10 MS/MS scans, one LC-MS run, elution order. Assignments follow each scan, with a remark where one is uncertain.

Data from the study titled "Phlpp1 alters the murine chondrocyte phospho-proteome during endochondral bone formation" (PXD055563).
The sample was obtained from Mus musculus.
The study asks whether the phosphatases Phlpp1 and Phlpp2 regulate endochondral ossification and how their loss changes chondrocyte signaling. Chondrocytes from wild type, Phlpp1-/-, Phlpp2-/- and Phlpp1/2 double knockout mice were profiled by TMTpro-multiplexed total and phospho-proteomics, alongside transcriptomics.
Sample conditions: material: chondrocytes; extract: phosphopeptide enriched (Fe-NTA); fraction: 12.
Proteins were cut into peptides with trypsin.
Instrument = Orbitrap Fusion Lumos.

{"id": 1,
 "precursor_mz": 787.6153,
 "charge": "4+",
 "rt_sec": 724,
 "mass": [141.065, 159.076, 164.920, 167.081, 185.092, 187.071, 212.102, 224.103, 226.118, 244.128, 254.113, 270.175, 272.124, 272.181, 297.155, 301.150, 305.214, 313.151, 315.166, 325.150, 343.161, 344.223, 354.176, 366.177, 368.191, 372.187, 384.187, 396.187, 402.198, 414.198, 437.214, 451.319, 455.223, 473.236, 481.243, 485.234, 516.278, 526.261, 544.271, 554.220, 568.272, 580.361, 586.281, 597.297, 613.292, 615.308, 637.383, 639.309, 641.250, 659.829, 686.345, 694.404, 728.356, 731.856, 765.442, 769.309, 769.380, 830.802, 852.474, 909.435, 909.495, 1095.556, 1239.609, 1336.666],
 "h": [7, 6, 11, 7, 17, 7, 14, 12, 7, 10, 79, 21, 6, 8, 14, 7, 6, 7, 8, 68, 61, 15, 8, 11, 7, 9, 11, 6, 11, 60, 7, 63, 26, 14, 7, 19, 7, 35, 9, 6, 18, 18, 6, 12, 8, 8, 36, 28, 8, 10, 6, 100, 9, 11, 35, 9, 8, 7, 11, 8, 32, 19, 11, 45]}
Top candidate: [Acetyl]-AASAAATAAASAATAASAASGS[Phospho]PGSGEGSAGGEK[TMTpro] (prob. 0.60) / [Acetyl]-AASAAATAAAS[Phospho]AATAASAASGSPGSGEGSAGGEK[TMTpro] (prob. 0.20) / [Acetyl]-AASAAATAAASAATAAS[Phospho]AASGSPGSGEGSAGGEK[TMTpro] (prob. 0.05) / [Acetyl]-AASAAATAAASAATAASAAS[Phospho]GSPGSGEGSAGGEK[TMTpro] (prob. 0.05)
Fragment assignments for the first candidate:
y4	694.40
b3-H2O	254.11
b4-H2O	325.15
y1	451.32
b4	343.16
b5	414.20
y12	1336.67
y3	637.38
y5	765.44
y7	909.50
b8-H2O	639.31
y9	1095.56
b6	485.23
y2	580.36
b7-H2O	568.27
b2	185.09
y6	852.47
y11	1239.61
y14-H3PO4++	731.86
a3	244.13
y12-H2O++	659.83
b9	728.36
a4	315.17
int. ASAA	301.15
int. AS-H2O	141.07
b2-H2O	167.08
int. GE	187.07
b3	272.12
whole tag	305.21
b5-H2O	396.19
b7	586.28
int. AS	159.08

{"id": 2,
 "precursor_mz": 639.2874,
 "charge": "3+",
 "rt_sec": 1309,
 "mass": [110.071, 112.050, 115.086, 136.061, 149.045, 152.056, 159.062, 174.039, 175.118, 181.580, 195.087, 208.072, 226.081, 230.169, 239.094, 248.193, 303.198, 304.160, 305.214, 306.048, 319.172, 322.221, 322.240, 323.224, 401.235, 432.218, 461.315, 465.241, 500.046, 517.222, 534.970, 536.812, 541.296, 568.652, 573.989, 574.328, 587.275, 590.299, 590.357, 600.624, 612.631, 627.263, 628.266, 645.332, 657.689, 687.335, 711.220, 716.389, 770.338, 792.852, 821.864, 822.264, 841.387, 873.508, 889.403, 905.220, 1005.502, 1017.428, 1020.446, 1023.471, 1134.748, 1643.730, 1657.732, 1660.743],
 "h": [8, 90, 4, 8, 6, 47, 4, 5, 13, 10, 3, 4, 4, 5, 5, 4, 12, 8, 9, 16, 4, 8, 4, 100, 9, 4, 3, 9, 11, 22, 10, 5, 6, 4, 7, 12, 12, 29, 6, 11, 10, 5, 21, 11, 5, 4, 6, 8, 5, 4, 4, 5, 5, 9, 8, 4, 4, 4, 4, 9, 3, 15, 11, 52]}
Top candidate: [TMTpro]-RHESDEDSLGS[Phospho]SGR (prob. 0.70) / [TMTpro]-RHESDEDS[Phospho]LGSSGR (prob. 0.15)
Fragment assignments for the first candidate:
y1	175.12
b7++	587.28
y7-H3PO4	645.33
b5++	465.24
whole tag	305.21
y9-H3PO4	889.40
H immonium	110.07
b9++	687.34
y3	319.17
b1	461.32

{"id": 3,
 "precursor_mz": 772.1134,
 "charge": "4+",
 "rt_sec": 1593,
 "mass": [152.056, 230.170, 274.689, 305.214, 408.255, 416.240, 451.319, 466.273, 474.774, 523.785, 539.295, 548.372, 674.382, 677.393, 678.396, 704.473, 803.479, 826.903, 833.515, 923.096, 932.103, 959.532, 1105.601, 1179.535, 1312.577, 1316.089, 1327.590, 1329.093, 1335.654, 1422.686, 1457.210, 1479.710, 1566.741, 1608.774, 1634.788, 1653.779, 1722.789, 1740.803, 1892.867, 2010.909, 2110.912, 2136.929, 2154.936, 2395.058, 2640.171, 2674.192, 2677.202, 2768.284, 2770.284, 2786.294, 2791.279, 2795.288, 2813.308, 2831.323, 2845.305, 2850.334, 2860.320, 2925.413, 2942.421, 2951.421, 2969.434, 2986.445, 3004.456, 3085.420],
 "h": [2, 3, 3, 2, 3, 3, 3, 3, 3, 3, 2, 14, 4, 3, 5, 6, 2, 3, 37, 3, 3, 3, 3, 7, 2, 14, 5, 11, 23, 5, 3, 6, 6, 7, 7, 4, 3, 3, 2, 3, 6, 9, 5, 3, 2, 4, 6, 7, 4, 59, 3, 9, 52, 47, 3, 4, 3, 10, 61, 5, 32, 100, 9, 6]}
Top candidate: [TMTpro]-RQNQQSSSDSGSSSTS[Phospho]EDERPK[TMTpro] (prob. 0.60) / [TMTpro]-RQNQQSSSDSGSSST[Phospho]SEDERPK[TMTpro] (prob. 0.20) / [TMTpro]-RQNQQSSSDSGSSS[Phospho]TSEDERPK[TMTpro] (prob. 0.10)
Fragment assignments for the first candidate:
y4	833.52
b9	1335.65
y2	548.37
b11	1479.71
y3	704.47
b12	1566.74
p	3085.42
b18-H3PO4	2154.94
b10	1422.69
b13	1653.78
b5	959.53
y5++	474.77
b14-H2O	1722.79
b14	1740.80
y2++	274.69
y13-H3PO4++	826.90
y4-H2O++	408.26
b4++	416.24
b6++	523.79
y1	451.32
whole tag	305.21
y6++	539.30

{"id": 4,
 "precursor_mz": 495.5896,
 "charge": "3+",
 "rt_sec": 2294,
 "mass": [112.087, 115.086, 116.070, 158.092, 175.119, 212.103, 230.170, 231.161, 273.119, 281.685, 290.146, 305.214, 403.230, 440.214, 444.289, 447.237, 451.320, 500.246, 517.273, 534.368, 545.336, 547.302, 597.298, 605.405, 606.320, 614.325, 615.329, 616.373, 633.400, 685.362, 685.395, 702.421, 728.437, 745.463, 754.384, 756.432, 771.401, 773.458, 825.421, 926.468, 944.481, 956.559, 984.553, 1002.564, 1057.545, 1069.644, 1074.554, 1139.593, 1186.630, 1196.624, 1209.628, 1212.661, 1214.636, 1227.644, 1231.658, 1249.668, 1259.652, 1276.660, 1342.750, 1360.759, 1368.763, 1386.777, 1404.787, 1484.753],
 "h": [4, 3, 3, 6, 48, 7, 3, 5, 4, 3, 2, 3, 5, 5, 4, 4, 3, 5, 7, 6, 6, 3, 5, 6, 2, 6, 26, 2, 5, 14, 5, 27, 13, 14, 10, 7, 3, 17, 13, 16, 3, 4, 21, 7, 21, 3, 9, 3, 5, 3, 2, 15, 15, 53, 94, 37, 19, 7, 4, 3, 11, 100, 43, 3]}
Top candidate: [TMTpro]-RTAS[Phospho]APNLDR (prob. 0.99)
Fragment assignments:
y1	175.12
b4-H3PO4	702.42
b7-H3PO4	984.55
b5-H3PO4	773.46
y9-H3PO4	926.47
b9-H3PO4	1212.66
y6	685.36
y8-H3PO4	825.42
y7-H3PO4	754.38
y4	517.27
y5	614.33
a3	605.41
b2-NH3	545.34
y1-NH3	158.09
a2	534.37
b3	633.40
int. PNLD	440.21
y5-NH3	597.30
b1++	231.16
y3	403.23
y4-NH3	500.25
y2-NH3	273.12
R-NH3 immonium	112.09
whole tag	305.21
b2++	281.69
p	1484.75
y2	290.15
b3-NH3	616.37

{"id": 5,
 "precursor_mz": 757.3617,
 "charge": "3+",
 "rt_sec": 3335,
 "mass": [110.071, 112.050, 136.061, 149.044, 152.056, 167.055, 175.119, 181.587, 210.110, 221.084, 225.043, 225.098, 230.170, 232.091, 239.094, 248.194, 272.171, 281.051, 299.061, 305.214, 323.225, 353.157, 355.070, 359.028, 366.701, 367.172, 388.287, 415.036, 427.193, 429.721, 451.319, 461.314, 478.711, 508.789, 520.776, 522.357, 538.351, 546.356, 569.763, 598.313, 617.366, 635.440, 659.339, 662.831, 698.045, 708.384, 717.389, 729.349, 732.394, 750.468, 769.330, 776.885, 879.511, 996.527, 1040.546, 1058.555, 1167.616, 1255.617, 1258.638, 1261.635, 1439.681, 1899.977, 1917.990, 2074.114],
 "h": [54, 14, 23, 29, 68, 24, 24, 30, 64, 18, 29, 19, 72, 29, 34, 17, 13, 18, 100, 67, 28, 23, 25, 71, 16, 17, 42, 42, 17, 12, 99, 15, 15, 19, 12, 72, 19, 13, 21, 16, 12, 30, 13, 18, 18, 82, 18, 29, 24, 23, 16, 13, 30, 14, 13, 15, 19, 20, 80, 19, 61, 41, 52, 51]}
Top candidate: [TMTpro]-RSS[Phospho]DGS[Phospho]LSHEDLAK[TMTpro] (prob. 0.60) / [TMTpro]-RS[Phospho]SDGS[Phospho]LSHEDLAK[TMTpro] (prob. 0.30)
Fragment assignments for the first candidate:
y1	451.32
y2	522.36
whole tag	305.21
H immonium	110.07
y3	635.44
y5	879.51
b4-H3PO4	732.39
y4	750.47
y6++	508.79
b11-H3PO4++	769.33
b4-H3PO4++	366.70
b1	461.31
b6-H3PO4++	478.71
b3-H3PO4	617.37

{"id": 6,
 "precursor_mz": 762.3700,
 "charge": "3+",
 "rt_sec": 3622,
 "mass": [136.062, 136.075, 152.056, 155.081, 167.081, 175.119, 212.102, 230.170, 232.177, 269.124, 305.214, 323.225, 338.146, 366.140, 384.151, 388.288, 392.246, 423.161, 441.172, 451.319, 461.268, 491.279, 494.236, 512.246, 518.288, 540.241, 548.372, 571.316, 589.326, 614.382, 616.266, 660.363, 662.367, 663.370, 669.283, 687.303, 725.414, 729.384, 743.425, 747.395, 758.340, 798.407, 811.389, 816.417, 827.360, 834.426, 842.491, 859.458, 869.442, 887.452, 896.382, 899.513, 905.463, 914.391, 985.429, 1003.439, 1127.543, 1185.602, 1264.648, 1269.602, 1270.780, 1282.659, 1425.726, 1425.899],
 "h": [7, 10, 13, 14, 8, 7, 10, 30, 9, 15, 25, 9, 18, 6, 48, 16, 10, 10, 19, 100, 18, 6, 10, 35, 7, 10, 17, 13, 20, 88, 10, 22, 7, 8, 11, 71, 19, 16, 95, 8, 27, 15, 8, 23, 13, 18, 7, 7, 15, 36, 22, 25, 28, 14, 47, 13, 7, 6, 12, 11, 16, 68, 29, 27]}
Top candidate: [TMTpro]-SS[Phospho]GAASSAPGGGDGVEYK[TMTpro] (prob. 0.95)
Fragment assignments:
y1	451.32
y3	743.43
y2	614.38
b4	687.30
y10	1282.66
int. PGGGD	384.15
b8-H2O	985.43
b8-H3PO4	905.46
b5	758.34
y5	899.51
whole tag	305.21
b5-H3PO4	660.36
b4-H3PO4	589.33
y3-H2O	725.41
int. PGGGDG	441.17
b7-H3PO4	834.43
b2-H3PO4	461.27
int. PGGG	269.12
int. PG	155.08
b7-H2O	914.39
b6-H2O	827.36
b8	1003.44
y10-H2O	1264.65
Y immonium	136.08
b3	616.27
b1	392.25
int. PGG	212.10
b6-H3PO4	747.40
b3-H3PO4	518.29
y4	842.49
y9	1185.60

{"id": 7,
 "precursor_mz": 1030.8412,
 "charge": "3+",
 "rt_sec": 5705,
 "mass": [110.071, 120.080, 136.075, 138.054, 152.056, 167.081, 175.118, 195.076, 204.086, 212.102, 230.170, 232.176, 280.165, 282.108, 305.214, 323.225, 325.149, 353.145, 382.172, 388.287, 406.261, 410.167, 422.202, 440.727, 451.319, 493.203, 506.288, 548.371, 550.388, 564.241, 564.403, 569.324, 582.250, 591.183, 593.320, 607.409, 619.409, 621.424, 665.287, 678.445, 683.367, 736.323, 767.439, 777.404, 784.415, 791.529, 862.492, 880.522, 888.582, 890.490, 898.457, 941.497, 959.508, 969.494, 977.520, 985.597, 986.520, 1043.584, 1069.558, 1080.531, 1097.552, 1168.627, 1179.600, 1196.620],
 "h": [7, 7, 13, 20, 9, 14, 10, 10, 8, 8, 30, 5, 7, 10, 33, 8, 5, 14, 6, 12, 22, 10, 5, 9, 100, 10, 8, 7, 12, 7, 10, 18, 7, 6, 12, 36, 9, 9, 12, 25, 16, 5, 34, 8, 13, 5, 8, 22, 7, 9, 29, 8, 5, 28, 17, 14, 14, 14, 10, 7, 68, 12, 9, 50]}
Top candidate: [TMTpro]-TYNTNAQVPDS[Phospho]AGTATAYLC[Carbamidomethyl]GVK[TMTpro] (prob. 0.50) / [TMTpro]-TYNTNAQVPDSAGT[Phospho]ATAYLC[Carbamidomethyl]GVK[TMTpro] (prob. 0.25) / [TMTpro]-TYNTNAQVPDSAGTAT[Phospho]AYLC[Carbamidomethyl]GVK[TMTpro] (prob. 0.20)
Fragment assignments for the first candidate:
y1	451.32
b7	1097.55
b8	1196.62
y3	607.41
y4	767.44
whole tag	305.21
b5	898.46
b6	969.49
b1	406.26
y5	880.52
b2	569.32
b3	683.37
y6	1043.58
b4	784.42
Y immonium	136.08
y2	550.39
a8	1168.63
int. YNTN	493.20
a7	1069.56
b8-NH3	1179.60
a6	941.50
b7-NH3	1080.53

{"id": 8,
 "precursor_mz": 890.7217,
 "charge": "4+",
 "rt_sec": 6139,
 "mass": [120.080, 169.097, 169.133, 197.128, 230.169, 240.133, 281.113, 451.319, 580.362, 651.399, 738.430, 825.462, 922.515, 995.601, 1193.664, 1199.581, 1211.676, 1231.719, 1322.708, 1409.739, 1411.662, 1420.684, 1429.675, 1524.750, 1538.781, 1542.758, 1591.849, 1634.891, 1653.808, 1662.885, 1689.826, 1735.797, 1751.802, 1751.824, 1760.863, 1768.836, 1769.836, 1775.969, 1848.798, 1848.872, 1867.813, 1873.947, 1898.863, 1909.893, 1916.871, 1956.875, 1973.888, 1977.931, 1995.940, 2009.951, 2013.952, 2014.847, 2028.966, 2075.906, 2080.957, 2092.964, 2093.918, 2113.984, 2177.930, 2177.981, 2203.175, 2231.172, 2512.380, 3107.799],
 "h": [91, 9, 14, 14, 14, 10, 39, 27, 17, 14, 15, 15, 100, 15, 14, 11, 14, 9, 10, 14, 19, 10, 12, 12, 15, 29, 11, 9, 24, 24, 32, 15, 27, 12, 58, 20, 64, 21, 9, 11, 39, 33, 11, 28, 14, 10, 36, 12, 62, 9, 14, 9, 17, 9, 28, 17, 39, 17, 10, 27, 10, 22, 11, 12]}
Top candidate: [TMTpro]-RRGSGS[Phospho]VDETLFALPAASEPVIPSSAEK[TMTpro] (prob. 0.75) / [TMTpro]-RRGS[Phospho]GSVDETLFALPAASEPVIPSSAEK[TMTpro] (prob. 0.20)
Fragment assignments for the first candidate:
y6	922.52
F immonium	120.08
b13	1760.86
b14	1873.95
b12	1689.83
b11	1542.76
y1	451.32
b13-H3PO4	1662.89
b19-H3PO4	2231.17
b14-H3PO4	1775.97
b10-H2O	1411.66
y2	580.36
y4	738.43
y5	825.46
int. PV	197.13
y3	651.40
int. PV-CO	169.13
b10	1429.68
b11-H2O	1524.75
b8	1199.58
b12-H3PO4	1591.85
y23-H3PO4++	1322.71
int. PAA	240.13
y9	1231.72
int. PA	169.10

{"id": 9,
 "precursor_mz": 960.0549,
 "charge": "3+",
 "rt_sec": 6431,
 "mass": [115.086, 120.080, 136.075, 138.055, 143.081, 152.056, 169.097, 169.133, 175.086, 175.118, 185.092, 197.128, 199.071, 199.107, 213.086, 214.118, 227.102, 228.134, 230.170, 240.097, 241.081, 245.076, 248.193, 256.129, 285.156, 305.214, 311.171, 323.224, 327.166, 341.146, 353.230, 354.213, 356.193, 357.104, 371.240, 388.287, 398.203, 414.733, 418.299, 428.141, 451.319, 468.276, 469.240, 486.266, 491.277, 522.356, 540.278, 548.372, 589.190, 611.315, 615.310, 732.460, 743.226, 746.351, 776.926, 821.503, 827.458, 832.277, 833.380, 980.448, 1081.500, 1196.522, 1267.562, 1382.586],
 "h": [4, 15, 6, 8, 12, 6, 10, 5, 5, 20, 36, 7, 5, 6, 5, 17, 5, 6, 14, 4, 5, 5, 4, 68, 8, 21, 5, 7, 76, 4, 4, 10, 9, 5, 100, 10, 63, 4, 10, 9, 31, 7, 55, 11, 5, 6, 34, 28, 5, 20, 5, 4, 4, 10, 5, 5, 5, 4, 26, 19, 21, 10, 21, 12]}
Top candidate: [Acetyl]-AAAAAAAAAAGDSDS[Phospho]W[Oxidation]DADTFSMEDPVR (prob. 0.99)
Fragment assignments:
y3	371.24
b4	327.17
b3	256.13
b5	398.20
b6	469.24
b2	185.09
b7	540.28
y7	833.38
y9	1081.50
y11	1267.56
b8	611.32
y1	175.12
y8	980.45
int. AAA	214.12
F immonium	120.08
y12	1382.59
int. AA	143.08
y4	486.27
y6	746.35
y10	1196.52
y3-NH3	354.21
int. AAAA	285.16
int. PV	197.13
a3	228.13
int. DP	213.09
y5	615.31
int. PV-CO	169.13
int. ED	245.08
int. AA-CO	115.09
y3-H2O	353.23

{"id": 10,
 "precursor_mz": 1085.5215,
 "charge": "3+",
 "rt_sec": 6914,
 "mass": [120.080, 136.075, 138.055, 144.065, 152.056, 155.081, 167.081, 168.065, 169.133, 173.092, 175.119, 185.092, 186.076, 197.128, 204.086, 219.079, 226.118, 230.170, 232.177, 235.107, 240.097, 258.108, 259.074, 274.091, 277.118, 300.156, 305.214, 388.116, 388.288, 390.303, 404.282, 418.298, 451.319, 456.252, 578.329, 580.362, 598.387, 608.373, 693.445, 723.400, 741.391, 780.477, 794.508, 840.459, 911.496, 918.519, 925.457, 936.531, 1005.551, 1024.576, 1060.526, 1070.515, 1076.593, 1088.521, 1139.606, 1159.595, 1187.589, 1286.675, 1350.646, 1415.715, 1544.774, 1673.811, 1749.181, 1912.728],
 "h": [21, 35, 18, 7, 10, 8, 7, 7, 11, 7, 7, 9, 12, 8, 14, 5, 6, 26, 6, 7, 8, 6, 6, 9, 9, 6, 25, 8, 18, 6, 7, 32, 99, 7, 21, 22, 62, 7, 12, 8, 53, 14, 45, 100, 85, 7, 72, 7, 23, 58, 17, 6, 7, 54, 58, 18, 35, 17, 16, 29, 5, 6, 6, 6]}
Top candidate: [TMTpro]-LC[Carbamidomethyl]YVALDFEQEM[Oxidation]ATAASS[Phospho]SSLEK[TMTpro] (prob. 0.45) / [TMTpro]-LC[Carbamidomethyl]YVALDFEQEM[Oxidation]ATAASSS[Phospho]SLEK[TMTpro] (prob. 0.40) / [TMTpro]-LC[Carbamidomethyl]YVALDFEQEM[Oxidation]ATAAS[Phospho]SSSLEK[TMTpro] (prob. 0.10)
Fragment assignments for the first candidate:
b4	840.46
y1	451.32
b5	911.50
b7	1139.61
b6	1024.58
b3	741.39
Y immonium	136.08
b1	418.30
b9	1415.72
whole tag	305.21
y2	580.36
F immonium	120.08
b2	578.33
b8	1286.68
y4	780.48
y3	693.45
int. FE	277.12
int. EQ-H2O	240.10
int. AT-H2O	155.08
int. AT	173.09
y6-H3PO4	936.53
a1	390.30
int. EQ	258.11
int. ALD	300.16
int. M[Oxidation]A	219.08